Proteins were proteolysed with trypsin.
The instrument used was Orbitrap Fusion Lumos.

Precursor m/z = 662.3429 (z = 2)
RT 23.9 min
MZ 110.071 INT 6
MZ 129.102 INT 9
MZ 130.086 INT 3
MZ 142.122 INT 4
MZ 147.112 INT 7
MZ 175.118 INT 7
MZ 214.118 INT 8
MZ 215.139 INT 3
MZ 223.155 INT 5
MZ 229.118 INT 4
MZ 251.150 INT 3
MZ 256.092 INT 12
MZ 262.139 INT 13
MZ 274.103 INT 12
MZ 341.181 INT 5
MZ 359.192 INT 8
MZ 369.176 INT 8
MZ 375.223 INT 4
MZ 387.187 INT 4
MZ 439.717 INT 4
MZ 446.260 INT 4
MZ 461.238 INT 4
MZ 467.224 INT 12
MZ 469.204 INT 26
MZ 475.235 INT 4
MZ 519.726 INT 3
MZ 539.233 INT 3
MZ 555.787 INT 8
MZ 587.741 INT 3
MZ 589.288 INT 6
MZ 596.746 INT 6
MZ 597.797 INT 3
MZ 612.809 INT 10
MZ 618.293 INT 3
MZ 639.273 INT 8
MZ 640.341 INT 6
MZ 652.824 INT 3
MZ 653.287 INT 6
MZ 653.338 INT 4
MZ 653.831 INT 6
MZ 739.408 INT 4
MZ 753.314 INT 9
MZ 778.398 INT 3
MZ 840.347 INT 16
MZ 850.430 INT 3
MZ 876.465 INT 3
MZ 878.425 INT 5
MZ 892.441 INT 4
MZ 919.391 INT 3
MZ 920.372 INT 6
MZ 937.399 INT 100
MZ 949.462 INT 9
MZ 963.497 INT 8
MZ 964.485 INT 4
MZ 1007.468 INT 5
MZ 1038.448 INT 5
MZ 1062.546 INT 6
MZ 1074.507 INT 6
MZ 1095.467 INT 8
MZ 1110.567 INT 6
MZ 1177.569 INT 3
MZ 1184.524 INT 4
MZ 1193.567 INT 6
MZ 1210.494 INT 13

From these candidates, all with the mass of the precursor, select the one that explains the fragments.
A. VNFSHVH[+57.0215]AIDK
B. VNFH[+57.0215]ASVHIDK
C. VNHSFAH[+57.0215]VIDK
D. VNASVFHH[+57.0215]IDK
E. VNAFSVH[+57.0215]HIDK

A, which is VNFSHVH[+57.0215]AIDK. Series b and y, matched ions: 19 for A, 13 for B, 13 for C, 12 for D and 12 for E.

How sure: fairly high, 90%
Identified fragments:
262.139: y2
612.809: y10++
129.102: y1-H2O
949.462: b8
214.118: b2
963.497: y8
555.787: y9++
147.112: y1
110.071: immonium H
1062.546: b9
589.288: b10++
653.831: p-NH3++
640.341: y5
1110.567: y9
878.425: b7
446.260: y4
653.338: p-H2O++
475.235: b8++
439.717: b7++
375.223: y3
739.408: y6
850.430: a7
130.086: y1-NH3
876.465: y7
1177.569: b10